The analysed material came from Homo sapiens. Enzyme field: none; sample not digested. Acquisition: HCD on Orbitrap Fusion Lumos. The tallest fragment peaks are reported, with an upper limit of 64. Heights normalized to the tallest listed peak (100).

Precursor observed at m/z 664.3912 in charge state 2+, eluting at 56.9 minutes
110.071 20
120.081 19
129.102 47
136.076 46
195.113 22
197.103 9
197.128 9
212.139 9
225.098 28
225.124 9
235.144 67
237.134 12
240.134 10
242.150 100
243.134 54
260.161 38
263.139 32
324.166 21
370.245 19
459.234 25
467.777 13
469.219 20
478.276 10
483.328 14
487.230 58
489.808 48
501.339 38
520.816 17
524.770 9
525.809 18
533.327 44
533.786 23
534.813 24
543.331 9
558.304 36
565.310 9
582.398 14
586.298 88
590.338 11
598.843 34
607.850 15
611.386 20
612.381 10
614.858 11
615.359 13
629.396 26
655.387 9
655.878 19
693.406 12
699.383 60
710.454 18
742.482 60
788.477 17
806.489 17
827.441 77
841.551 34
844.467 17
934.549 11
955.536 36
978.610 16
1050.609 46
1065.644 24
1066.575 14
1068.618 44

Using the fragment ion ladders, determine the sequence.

The 2+ precursor ion, m/z 664.3912, has neutral mass 1326.768 Da.

In the y series, reading runs from the C-terminus and begins at water plus a proton (19.018):
y2 260.161: +241.143 = a gap (could be L/I + Q, in either order)
y4 501.339: +241.178 = a gap (could be K + L/I, in either order)
y5 629.396: +128.057 = Q
y6 742.482: +113.086 = L/I
y7 841.551: +99.069 = V
y8 978.610: +137.059 = H
y9 1065.644: +87.034 = S
Going from the last y ion to the whole peptide (MH+): 262.13 = a gap (could be V + Y, in either order)

The b ions, taken from the N-terminus, build up from a proton (1.007):
b2 263.139: +262.132 = a gap (could be V + Y, in either order)
b4 487.230: +224.091 = a gap (could be H + S, in either order)
b5 586.298: +99.068 = V
b6 699.383: +113.085 = L/I
b7 827.441: +128.058 = Q
b8 955.536: +128.095 = K
b9 1068.618: +113.082 = L/I
From the final b ion to the whole peptide (MH+ minus water): 241.15 = a gap (could be L/I + Q, in either order)

So far the sequence reads (262.132 Da)SHVLQKL(241.143 Da), with masses in place of the unread parts. Leu and Ile weigh the same, so both are written L.

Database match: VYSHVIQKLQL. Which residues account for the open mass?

The gap of 262.132 is VY, calculated 262.132.
The gap of 241.143 is QL, calculated 241.143.
Peptide mass: 1326.766 Da (calculated).

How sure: 99%
Fragment annotation:
110.071	immonium H
136.076	immonium Y
197.103	int(SH-CO)
225.098	int(SH)
235.144	a2
237.134	int(HV)
242.150	y2-H2O
243.134	y2-NH3
260.161	y2
263.139	b2
324.166	int(SHV)
370.245	int(IQK)
459.234	a4
469.219	b4-H2O
478.276	b8 2+
483.328	y4-H2O
487.230	b4
489.808	y8 2+
501.339	y4
525.809	b9-H2O 2+
533.327	y9 2+
534.813	b9 2+
558.304	a5
586.298	b5
598.843	b10 2+
614.858	y10 2+
615.359	y10 2+ isotope
629.396	y5
655.387	parent-H2O 2+
655.878	parent-NH3 2+
699.383	b6
742.482	y6
827.441	b7
841.551	y7
955.536	b8
978.610	y8
1050.609	b9-H2O
1065.644	y9
1068.618	b9